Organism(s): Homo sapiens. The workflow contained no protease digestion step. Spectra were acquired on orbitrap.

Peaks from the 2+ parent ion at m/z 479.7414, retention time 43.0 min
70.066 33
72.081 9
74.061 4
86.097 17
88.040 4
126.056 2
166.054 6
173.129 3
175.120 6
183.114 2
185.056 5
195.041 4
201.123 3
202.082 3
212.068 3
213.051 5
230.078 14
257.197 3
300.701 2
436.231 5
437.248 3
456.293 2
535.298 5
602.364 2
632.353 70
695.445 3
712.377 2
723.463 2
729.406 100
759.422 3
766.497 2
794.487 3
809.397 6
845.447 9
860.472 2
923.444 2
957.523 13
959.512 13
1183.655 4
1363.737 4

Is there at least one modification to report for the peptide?
No reportable modification.

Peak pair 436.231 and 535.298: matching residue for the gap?
They sit 99.067 apart, and that matches valine (V) (residue mass 99.068).

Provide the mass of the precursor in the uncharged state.
957.468 Da, from (m/z − 1.00728) × 2.

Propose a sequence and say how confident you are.
1. DNPPVFNR | 99%

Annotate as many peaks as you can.
175.120  y1
436.231  y3
535.298  y4
632.353  y5
729.406  y6
230.078  b2
712.377  y6-NH3
212.068  b2-H2O
213.051  b2-NH3
88.040  a1
202.082  a2
70.066  P immonium
72.081  V immonium